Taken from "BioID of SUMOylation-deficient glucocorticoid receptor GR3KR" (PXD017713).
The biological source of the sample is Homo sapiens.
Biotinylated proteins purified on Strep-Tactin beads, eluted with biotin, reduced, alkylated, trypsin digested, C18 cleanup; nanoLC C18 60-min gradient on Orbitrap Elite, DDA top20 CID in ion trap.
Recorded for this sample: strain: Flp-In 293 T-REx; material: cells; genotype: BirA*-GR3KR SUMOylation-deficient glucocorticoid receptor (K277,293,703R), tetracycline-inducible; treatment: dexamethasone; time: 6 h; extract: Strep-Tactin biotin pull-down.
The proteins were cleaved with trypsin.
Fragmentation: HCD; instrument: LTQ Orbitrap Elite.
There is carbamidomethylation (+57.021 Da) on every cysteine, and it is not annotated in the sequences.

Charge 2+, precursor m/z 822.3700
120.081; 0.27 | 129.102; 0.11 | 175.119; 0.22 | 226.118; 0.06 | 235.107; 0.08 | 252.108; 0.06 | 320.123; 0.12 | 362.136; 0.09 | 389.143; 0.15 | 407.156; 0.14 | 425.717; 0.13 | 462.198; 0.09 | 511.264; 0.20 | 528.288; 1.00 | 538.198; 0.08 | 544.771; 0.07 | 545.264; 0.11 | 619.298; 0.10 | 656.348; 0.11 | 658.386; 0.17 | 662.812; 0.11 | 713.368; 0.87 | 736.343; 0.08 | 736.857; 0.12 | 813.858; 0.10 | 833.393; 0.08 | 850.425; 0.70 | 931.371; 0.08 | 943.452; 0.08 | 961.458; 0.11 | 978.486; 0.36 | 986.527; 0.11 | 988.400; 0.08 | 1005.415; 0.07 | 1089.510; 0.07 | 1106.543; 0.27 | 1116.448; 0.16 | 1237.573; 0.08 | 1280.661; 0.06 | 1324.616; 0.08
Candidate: GDFSMQQHGQPQQR
Posterior probability: 99%
Other possibilities: none
PTMs: none
Molecular formula: C67H102N24O23S
Error: -1.0 ppm
Matched intensity: 85%
Bond coverage: 10 of 13
Taxon: Homo sapiens
What each peak is:
120.081; 0.27 <immonium F> | 129.102; 0.11 <?> | 175.119; 0.22 <y1> | 226.118; 0.06 <internal-QP> | 235.107; 0.08 <internal-FS> | 252.108; 0.06 <?> | 320.123; 0.12 <b3> | 362.136; 0.09 <?> | 389.143; 0.15 <b4-H2O> | 407.156; 0.14 <b4> | 425.717; 0.13 <y7^2> | 462.198; 0.09 <?> | 511.264; 0.20 <y4-NH3> | 528.288; 1.00 <y4> | 538.198; 0.08 <b5> | 544.771; 0.07 <?> | 545.264; 0.11 <y9-NH3^2> | 619.298; 0.10 <y10^2> | 656.348; 0.11 <y5> | 658.386; 0.17 <?> | 662.812; 0.11 <y11^2> | 713.368; 0.87 <y6> | 736.343; 0.08 <y12^2> | 736.857; 0.12 <?> | 813.858; 0.10 <parent-NH3^2> | 833.393; 0.08 <y7-NH3> | 850.425; 0.70 <y7> | 931.371; 0.08 <b8> | 943.452; 0.08 <?> | 961.458; 0.11 <y8-NH3> | 978.486; 0.36 <y8> | 986.527; 0.11 <?> | 988.400; 0.08 <b9> | 1005.415; 0.07 <?> | 1089.510; 0.07 <y9-NH3> | 1106.543; 0.27 <y9> | 1116.448; 0.16 <b10> | 1237.573; 0.08 <y10> | 1280.661; 0.06 <?> | 1324.616; 0.08 <y11>